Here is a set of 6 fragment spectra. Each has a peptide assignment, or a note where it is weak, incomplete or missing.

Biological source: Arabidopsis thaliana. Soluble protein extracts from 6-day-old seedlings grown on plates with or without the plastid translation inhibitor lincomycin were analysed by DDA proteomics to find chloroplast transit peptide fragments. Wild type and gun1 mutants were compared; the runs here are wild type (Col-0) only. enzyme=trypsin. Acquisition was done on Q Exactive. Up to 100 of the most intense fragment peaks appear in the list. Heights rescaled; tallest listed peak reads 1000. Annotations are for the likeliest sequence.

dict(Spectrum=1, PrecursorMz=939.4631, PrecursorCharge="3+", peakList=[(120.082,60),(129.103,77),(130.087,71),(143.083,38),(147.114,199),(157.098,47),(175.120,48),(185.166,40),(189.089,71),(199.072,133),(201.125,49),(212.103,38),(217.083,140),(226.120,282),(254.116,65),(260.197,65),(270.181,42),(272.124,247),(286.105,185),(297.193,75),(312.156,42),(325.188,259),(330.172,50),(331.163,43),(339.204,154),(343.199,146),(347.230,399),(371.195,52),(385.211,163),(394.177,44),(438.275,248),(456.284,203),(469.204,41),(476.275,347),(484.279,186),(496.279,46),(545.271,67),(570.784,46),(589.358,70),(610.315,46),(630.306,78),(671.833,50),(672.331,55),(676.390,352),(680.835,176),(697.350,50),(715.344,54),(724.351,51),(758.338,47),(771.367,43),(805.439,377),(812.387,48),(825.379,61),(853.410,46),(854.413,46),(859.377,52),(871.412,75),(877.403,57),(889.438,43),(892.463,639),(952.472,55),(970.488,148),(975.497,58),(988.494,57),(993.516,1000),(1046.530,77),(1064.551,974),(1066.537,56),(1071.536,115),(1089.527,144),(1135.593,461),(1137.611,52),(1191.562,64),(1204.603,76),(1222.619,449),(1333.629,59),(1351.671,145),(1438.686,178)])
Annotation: 147.114 is y1 +K, 260.197 is y2 +L, 347.230 is y3 +S, 476.275 is y4 +E, 589.358 is y5 +I, 676.390 is y6 +S, 805.439 is y7 +E, 892.463 is y8 +S, 993.516 is y9 +T, 1064.551 is y10 +A, 1135.593 is y11 +A, 1222.619 is y12 +S, 1351.671 is y13 +E, 1438.686 is y14 +S, 157.098 is b2 +VG, 343.199 is b4 +SV, 456.284 is b5 +L, 889.438 is b10, 988.494 is b11 +V, 1089.527 is b12 +T, 130.087 is y1-NH3, 975.497 is y9-H2O, 1046.530 is y10-H2O, 1204.603 is y12-H2O, 1333.629 is y13-H2O, 812.387 is y16-NH3++, 226.120 is b3-H2O, 325.188 is b4-H2O, 438.275 is b5-H2O, 610.315 is b7-H2O, 697.350 is b8-H2O, 871.412 is b10-H2O, 970.488 is b11-H2O, 1071.536 is b12-H2O, 129.103 is a2, 143.083 is int(AA), 189.089 is int(TS), 199.072 is int(SE-H2O), 201.125 is int(VT), 217.083 is int(SE), 270.181 is int(VLG), 331.163 is int(SAAT), 385.211 is int(VLGS[+27.9949])
Ranked matches:
1. VGSVLGS[+27.9949]SSSVTSTTSESAATSESIESLK [55%]
2. VGSVLGSS[+27.9949]SSVTSTTSESAATSESIESLK [20%]
3. VGSVLGSSS[+27.9949]SVTSTTSESAATSESIESLK [5%]
4. VGSVLGSSSS[+27.9949]VTSTTSESAATSESIESLK [5%]
Positional isomers that this scan does not fully resolve.

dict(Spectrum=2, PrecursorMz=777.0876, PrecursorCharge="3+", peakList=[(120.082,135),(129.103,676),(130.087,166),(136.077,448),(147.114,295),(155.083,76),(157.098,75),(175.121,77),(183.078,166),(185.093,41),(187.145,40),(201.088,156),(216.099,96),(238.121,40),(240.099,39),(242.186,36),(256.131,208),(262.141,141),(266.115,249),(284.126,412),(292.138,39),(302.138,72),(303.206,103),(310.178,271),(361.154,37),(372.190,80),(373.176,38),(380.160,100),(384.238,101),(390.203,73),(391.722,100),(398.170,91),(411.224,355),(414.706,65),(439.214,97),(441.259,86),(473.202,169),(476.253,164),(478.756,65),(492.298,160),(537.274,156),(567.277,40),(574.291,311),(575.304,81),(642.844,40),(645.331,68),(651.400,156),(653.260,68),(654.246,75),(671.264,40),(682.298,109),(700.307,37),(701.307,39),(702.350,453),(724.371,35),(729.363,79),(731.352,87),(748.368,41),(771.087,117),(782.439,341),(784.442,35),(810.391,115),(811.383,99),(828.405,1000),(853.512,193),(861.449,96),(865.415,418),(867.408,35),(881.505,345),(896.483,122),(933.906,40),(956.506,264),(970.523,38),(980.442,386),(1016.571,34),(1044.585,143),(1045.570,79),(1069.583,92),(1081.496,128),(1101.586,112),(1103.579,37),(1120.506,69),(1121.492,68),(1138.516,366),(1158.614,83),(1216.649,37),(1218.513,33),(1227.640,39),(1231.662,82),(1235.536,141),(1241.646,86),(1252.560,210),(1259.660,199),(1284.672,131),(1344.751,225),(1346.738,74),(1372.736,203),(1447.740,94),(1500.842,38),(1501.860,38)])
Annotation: 147.114 is y1 +K, 262.141 is y2 +D, 390.203 is y3 +Q, 537.274 is y4 +F, 731.352 is y6 +GH, 828.405 is y7 +P, 414.706 is y7++, 956.506 is y8 +K, 478.756 is y8++, 1069.583 is y9 +I, 1227.640 is y11 +GT, 1284.672 is y12 +G, 642.844 is y12++, 1447.740 is y13 +Y, 724.371 is y13++, 384.238 is b3 +LNR, 651.400 is b6 +PGI, 782.439 is b7 +M, 391.722 is b7++, 881.505 is b8 +V, 441.259 is b8++, 1044.585 is b9 +Y, 1101.586 is b10 +G, 1158.614 is b11 +G, 1259.660 is b12 +T, 1372.736 is b13 +I, 1500.842 is b14 +K, 896.483 is b17++ +PGH, 129.103 is y1-H2O, 130.087 is y1-NH3, 372.190 is y3-H2O, 373.176 is y3-NH3, 810.391 is y7-H2O, 811.383 is y7-NH3, 1241.646 is b12-H2O, 853.512 is a8, 1016.571 is a9, 1231.662 is a12, 1344.751 is a13, 771.087 is precursor-NH3+++, 155.083 is int(PG), 216.099 is int(GGT), 242.186 is int(IK), 439.214 is int(PGHF), 682.298 is int(PGHFQD), 120.082 is imm(F), 136.077 is imm(Y)
Ranked matches:
1. LNRPGIMVYGGTIKPGHFQDK isolated at M+1 [99%]
Bonds covered: 15 of 20

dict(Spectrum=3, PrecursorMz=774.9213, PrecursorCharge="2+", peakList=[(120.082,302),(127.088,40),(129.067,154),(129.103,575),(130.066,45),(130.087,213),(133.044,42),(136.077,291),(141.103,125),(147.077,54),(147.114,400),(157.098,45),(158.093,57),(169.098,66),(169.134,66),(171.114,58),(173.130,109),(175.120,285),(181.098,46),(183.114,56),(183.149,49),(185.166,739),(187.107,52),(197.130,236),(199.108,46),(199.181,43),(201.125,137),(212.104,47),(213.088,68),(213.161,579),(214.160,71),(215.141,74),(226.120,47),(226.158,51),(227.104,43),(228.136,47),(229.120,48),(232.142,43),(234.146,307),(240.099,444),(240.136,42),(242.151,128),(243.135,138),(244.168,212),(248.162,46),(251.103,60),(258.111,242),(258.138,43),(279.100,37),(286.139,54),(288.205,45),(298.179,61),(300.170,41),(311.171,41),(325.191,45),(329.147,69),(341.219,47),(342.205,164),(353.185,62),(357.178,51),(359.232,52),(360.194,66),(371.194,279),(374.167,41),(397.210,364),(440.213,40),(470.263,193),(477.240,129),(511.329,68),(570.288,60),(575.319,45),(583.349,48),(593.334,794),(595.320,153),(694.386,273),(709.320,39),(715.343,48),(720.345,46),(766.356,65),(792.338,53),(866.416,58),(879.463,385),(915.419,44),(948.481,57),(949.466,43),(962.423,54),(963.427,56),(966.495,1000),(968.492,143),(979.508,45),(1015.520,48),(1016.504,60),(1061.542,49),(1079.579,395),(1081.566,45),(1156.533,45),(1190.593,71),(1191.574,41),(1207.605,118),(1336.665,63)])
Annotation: 147.114 is y1 +K, 234.146 is y2 +S, 593.334 is y5 +P[+15.9949]VF, 694.386 is y6 +T, 879.463 is y8 +GQ, 966.495 is y9 +S, 1079.579 is y10 +L, 213.161 is b2 +VL, 342.205 is b3 +E, 470.263 is b4 +Q, 583.349 is b5 +L, 129.103 is y1-H2O, 130.087 is y1-NH3, 575.319 is y5-H2O, 948.481 is y9-H2O, 949.466 is y9-NH3, 595.320 is y11-H2O++, 185.166 is a2, 173.130 is int(LS-CO), 183.114 is int(LS-H2O), 201.125 is int(LS), 215.141 is int(LE-CO), 240.099 is int(EQ-H2O), 242.151 is int(QL), 243.135 is int(LE), 258.111 is int(EQ), 353.185 is int(LEQ-H2O), 360.194 is int(P[+15.9949]VF), 371.194 is int(LEQ), 374.167 is int(SGQT), 120.082 is imm(F)
Ranked matches:
1. VLEQLSGQTP[+15.9949]VFSK [35%]
2. none of these [65%]

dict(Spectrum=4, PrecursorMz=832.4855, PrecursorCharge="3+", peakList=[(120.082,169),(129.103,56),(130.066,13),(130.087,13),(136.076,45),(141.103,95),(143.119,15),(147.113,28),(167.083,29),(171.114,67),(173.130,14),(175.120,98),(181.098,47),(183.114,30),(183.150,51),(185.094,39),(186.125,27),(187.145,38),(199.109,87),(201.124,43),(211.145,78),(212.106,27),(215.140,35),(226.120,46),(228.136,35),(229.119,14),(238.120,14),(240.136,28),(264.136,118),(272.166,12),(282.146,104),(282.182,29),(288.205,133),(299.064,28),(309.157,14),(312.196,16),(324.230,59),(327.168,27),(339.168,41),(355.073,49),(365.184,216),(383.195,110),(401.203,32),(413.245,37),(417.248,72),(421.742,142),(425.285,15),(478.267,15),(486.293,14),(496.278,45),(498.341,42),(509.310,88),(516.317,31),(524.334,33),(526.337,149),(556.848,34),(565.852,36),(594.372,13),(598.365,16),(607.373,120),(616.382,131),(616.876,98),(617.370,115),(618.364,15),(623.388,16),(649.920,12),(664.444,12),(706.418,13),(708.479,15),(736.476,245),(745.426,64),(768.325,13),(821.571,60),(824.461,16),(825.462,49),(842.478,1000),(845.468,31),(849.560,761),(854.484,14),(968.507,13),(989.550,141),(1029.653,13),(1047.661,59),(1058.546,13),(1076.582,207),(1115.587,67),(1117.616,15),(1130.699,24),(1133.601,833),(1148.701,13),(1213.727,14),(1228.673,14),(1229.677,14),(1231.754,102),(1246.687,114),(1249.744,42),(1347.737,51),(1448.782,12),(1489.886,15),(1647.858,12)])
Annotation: 175.120 is y1 +R, 288.205 is y2 +L, 417.248 is y3 +E, 516.317 is y4 +V, 617.370 is y5 +T, 745.426 is y6 +Q, 842.478 is y7 +P, 421.742 is y7++, 989.550 is y8 +F, 1076.582 is y9 +S, 1133.601 is y10 +G, 1246.687 is y11 +I, 1347.737 is y12 +T, 1448.782 is y13 +T, 526.337 is b4, 623.388 is b5 +P, 312.196 is b5++, 736.476 is b6 +I, 849.560 is b7 +L, 425.285 is b7++, 1047.661 is b9 +PT, 524.334 is b9++, 1148.701 is b10 +T, 824.461 is y7-H2O, 1115.587 is y10-H2O, 1228.673 is y11-H2O, 282.182 is b2-NH3, 141.103 is b2-H2O++, 509.310 is b4-NH3, 1029.653 is b9-H2O, 1130.699 is b10-H2O, 565.852 is b10-H2O++, 1231.754 is b11-H2O, 616.382 is b11-H2O++, 616.876 is b11-NH3++, 498.341 is a4, 708.479 is a6, 821.571 is a7, 143.119 is int(IG-CO), 171.114 is int(IG), 173.130 is int(TV-CO), 181.098 is int(PT-H2O), 183.114 is int(TV-H2O), 183.150 is int(LP-CO), 187.145 is int(TI-CO), 199.109 is int(PT), 201.124 is int(TV), 211.145 is int(LP), 215.140 is int(TI), 226.120 is int(PQ), 228.136 is int(LN), 229.119 is int(VE), 309.157 is int(PQT-H2O), 324.230 is int(LPI), 327.168 is int(PQT), 401.203 is int(PTTT), 413.245 is int(LPTT), 120.082 is imm(F), 1229.677 is y11-H2O M+1
Ranked matches:
1. K[+57.0215]LNLPILPTTTIGSFPQTVELR [60%]
2. [+57.0215]-KLNLPILPTTTIGSFPQTVELR [25%]
Positional isomers that this scan does not fully resolve.

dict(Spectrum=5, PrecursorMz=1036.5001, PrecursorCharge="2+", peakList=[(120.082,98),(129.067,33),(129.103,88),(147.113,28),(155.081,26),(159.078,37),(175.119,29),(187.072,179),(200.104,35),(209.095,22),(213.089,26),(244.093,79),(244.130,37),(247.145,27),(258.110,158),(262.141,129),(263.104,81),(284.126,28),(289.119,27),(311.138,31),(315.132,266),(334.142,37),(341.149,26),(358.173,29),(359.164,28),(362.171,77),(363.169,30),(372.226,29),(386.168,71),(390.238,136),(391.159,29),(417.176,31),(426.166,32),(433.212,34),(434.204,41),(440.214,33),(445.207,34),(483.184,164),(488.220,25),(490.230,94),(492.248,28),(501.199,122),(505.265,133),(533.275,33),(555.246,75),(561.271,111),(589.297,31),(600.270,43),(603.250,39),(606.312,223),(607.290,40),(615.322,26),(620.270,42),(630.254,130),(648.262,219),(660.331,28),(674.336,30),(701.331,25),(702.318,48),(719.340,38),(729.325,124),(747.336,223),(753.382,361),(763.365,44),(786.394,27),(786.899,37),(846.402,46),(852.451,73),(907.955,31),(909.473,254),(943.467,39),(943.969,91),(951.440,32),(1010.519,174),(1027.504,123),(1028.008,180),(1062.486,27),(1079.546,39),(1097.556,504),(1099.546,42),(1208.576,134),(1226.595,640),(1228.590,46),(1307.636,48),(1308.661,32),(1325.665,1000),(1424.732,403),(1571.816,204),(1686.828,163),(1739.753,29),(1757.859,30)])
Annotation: 147.113 is y1 +K, 262.141 is y2 +D, 390.238 is y3 +K, 505.265 is y4 +D, 606.312 is y5 +T, 753.382 is y6 +F, 852.451 is y7 +V, 909.473 is y8 +G, 1010.519 is y9 +T, 1097.556 is y10 +S, 1226.595 is y11 +E, 1325.665 is y12 +V, 1424.732 is y13 +V, 1571.816 is y14 +F, 1686.828 is y15 +D, 1757.859 is y16 +A, 907.955 is y17++ +G, 943.467 is y18++ +A, 187.072 is b2 +GE, 258.110 is b3 +A, 315.132 is b4 +G, 386.168 is b5 +A, 501.199 is b6 +D, 648.262 is b7 +F, 747.336 is b8 +V, 846.402 is b9 +V, 1062.486 is b11 +ES, 129.103 is y1-H2O, 244.130 is y2-H2O, 372.226 is y3-H2O, 1079.546 is y10-H2O, 1208.576 is y11-H2O, 483.184 is b6-H2O, 630.254 is b7-H2O, 729.325 is b8-H2O, 159.078 is a2, 358.173 is a5, 620.270 is a7, 719.340 is a8, 1027.504 is precursor-H2O++, 129.067 is int(AG), 200.104 is int(AGA), 244.093 is int(GAD), 247.145 is int(FV), 263.104 is int(DF), 334.142 is int(ADF), 362.171 is int(DFV), 433.212 is int(ADFV), 492.248 is int(FTDK), 120.082 is imm(F), 1028.008 is precursor-H2O++ M+1
Ranked matches:
1. GEAGADFVVESTGVFTDKDK [99%]
Mass error: +5.3 ppm
Bonds covered: 18 of 19

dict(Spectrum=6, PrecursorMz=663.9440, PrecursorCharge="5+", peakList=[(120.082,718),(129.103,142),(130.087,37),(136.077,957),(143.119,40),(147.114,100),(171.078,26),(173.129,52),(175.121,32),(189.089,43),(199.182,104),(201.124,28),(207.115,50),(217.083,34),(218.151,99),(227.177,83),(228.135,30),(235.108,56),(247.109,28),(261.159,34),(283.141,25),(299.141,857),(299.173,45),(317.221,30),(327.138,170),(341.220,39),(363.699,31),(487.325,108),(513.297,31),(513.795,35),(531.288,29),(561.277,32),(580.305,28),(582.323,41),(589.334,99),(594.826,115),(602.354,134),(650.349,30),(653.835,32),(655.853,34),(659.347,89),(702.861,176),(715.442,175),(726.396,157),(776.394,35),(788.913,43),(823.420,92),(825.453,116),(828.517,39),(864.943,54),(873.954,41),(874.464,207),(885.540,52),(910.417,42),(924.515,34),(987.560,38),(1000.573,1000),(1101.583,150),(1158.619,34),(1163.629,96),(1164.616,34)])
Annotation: 147.114 is y1 +K, 218.151 is y2 +A, 317.221 is y3 +V, 589.334 is y6 +SGQ, 726.396 is y7 +H, 363.699 is y7++, 825.453 is y8 +V, 924.515 is y9 +V, 513.297 is y10++ +T, 594.826 is y11++ +Y, 659.347 is y12++ +E, 702.861 is y13++ +S, 776.394 is y14++ +F, 235.108 is b2 +FS, 788.913 is b14++, 129.103 is y1-H2O, 130.087 is y1-NH3, 201.124 is y2-NH3, 650.349 is y12-H2O++, 823.420 is b15-H2O++, 873.954 is b16-H2O++, 207.115 is a2, 171.078 is int(TS-H2O), 189.089 is int(TS), 217.083 is int(SE), 228.135 is int(QV), 261.159 is int(FL), 299.173 is int(QVA), 120.082 is imm(F), 136.077 is imm(Y), 513.795 is y10++ M+1
Ranked matches:
1. FSIN[+0.9840]GKPIYHFLGTSTFSEYTVVHSGQVAK [90%]
Mass error: +6.8 ppm
Bonds covered: 14 of 29